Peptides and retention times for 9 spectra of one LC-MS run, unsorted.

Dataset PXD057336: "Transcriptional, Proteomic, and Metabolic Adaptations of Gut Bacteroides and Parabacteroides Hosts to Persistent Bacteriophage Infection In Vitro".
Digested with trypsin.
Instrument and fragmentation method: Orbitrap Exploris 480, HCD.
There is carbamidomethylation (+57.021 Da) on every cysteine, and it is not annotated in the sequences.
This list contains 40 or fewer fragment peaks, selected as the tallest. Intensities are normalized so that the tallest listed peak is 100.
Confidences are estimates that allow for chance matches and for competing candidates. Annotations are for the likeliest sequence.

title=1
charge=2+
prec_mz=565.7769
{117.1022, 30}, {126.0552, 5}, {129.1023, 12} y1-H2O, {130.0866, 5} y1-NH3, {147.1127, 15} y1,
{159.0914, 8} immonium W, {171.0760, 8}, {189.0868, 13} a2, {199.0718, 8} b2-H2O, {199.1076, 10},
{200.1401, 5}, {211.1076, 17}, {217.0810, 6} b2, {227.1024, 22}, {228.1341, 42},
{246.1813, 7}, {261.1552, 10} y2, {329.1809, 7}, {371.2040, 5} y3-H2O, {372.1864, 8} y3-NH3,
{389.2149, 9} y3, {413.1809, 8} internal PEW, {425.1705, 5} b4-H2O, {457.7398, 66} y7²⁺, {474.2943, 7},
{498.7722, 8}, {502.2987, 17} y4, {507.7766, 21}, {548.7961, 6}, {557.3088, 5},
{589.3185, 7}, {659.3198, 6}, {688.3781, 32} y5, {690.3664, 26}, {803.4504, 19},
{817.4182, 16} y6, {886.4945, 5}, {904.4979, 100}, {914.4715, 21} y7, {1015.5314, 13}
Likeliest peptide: ESPEWLQNK, very high, 99%
Probable co-eluting peptide: VQTLTDEVVK [z=2] - b2 = 228.1341, y2 = 246.1813, b3 = 329.1809, y4 = 474.2943, y5 = 589.3185, y6 = 690.3664, y7 = 803.4504, y8 = 904.4979
Retention time: 51.8 min

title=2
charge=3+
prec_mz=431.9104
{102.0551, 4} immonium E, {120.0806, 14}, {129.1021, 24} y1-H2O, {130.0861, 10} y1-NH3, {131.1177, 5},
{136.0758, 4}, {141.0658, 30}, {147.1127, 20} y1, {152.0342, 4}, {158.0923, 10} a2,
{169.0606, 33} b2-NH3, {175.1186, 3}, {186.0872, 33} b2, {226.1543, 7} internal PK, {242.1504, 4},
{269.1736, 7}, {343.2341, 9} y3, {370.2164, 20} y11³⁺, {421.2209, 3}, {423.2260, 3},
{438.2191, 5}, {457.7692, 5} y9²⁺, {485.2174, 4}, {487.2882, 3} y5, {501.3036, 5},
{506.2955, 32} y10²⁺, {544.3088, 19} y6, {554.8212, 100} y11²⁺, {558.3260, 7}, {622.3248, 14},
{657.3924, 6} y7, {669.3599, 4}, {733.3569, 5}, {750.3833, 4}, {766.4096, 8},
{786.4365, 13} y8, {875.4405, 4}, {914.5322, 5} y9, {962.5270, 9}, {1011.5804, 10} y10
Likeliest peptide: ANPPKEIGGSPVK, very high, 99%
Retention time: 38.1 min

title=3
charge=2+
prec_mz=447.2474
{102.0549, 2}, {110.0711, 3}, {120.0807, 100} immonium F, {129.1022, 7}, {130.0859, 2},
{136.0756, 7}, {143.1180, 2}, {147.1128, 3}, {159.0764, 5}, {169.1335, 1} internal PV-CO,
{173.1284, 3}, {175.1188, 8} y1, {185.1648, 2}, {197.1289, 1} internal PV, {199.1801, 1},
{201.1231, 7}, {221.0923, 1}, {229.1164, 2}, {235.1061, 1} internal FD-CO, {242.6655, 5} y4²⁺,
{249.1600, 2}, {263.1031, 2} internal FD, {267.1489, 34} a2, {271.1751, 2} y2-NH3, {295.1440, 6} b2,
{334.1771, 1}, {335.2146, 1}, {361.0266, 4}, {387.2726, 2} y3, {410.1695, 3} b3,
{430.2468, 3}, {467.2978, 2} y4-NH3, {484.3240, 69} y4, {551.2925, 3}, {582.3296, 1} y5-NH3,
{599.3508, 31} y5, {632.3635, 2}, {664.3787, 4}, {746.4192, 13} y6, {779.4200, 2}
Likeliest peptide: FFDPVLR, very high, 99%
Retention time: 77.2 min

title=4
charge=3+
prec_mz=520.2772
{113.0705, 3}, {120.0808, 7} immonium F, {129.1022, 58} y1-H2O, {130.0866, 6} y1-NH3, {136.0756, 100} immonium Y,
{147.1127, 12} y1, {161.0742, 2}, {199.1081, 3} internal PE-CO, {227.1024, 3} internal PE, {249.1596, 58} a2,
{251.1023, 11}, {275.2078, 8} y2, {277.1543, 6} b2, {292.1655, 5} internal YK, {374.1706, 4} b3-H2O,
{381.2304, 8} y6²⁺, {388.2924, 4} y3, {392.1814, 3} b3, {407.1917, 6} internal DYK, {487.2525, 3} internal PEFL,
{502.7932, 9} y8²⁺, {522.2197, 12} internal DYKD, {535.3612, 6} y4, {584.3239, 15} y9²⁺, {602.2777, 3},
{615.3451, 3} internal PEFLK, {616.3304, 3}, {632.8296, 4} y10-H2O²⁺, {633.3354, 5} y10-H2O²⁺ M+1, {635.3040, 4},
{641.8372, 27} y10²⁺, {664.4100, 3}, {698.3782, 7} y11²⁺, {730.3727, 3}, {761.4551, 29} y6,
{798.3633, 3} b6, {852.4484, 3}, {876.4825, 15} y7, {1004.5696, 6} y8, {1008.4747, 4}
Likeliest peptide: YIDYKDPEFLKK, very high, 99%
Retention time: 53.9 min

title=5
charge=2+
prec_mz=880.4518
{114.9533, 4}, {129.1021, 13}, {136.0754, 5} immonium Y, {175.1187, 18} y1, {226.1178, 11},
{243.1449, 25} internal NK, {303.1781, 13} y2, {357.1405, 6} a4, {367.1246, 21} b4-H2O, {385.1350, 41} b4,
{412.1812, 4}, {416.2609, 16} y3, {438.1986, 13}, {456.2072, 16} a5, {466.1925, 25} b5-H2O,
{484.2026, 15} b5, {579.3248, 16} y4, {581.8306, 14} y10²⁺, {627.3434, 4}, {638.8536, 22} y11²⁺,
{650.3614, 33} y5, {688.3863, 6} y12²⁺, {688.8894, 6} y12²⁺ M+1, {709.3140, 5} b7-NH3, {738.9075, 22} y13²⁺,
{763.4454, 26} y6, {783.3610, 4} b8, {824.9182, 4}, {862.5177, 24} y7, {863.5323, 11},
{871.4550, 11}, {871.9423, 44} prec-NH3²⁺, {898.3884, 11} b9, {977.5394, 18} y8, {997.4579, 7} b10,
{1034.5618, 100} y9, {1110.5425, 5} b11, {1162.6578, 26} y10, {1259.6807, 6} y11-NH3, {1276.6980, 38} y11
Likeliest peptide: (-17.03)-QGDTVNKGDVIAYIQR, very high, 99%
Retention time: 73.3 min

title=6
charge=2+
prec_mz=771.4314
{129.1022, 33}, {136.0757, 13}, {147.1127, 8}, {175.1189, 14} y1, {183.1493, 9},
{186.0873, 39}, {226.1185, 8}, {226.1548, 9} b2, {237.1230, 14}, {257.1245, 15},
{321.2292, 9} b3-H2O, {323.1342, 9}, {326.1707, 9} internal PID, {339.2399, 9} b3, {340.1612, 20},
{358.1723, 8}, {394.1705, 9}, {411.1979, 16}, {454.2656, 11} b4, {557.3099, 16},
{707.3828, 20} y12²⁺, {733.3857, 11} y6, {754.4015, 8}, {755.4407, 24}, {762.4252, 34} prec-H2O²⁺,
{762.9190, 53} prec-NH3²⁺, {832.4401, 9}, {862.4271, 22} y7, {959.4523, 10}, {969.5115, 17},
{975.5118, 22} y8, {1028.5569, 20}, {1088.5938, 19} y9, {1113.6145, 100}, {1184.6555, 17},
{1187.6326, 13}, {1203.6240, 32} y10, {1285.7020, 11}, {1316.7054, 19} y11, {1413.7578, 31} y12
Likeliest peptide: KPIDLLEQESLTR, very high, 99%
Probable co-eluting peptide: ANATAPAINVLETEK [z=2] - y1 = 147.1127, b2 = 186.0873, b3 = 257.1245, b4 = 358.1723, y7 = 832.4401, y10 = 1113.6145, y11 = 1184.6555, y12 = 1285.7020
Retention time: 65.9 min

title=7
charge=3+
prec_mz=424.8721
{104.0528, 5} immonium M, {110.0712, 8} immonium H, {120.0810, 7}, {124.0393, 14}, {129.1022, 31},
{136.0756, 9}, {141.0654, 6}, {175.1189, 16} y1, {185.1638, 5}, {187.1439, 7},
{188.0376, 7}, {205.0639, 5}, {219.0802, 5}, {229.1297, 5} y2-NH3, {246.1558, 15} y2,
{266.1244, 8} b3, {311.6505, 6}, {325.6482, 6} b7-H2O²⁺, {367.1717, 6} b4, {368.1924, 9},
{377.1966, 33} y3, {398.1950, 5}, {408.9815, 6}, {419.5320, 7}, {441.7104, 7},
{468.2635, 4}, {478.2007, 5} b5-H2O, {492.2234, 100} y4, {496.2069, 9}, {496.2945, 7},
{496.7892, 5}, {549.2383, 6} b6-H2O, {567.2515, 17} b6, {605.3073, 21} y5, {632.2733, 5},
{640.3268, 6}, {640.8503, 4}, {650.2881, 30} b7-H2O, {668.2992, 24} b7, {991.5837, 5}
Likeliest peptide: AGHTEATIDMAR, very high, 99%
Retention time: 38.7 min

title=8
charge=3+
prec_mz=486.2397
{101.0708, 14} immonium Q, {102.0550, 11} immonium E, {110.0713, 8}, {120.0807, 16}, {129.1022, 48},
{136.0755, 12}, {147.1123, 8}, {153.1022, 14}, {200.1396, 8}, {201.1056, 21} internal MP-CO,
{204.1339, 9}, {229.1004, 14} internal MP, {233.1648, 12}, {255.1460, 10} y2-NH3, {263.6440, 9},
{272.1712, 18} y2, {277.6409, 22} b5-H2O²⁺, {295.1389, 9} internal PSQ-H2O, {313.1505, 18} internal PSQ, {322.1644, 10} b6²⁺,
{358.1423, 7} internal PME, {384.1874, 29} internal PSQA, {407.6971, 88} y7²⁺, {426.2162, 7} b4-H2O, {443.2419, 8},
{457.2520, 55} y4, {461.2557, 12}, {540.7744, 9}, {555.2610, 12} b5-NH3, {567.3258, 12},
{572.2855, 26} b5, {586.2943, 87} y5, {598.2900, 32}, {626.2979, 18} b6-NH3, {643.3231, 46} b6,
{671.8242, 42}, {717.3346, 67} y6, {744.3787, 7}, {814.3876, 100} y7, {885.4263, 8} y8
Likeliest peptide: KMPSQAPMEGQPR, very high, 99%
Retention time: 38.3 min

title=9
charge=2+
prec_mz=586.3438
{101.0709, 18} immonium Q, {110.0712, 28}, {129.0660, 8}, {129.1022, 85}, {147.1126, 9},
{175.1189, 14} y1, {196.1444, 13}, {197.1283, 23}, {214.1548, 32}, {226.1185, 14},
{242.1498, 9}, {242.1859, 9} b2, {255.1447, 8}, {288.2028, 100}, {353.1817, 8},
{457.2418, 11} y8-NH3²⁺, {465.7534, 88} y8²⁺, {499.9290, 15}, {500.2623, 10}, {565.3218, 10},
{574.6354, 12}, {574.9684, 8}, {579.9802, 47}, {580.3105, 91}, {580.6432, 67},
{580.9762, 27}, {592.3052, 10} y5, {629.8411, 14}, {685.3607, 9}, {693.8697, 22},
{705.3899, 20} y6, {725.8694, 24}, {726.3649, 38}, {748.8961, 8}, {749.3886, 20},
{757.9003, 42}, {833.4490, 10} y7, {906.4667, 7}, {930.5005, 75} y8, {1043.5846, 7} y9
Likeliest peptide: KLPQLTQSTR, very high, 99%
Retention time: 41.0 min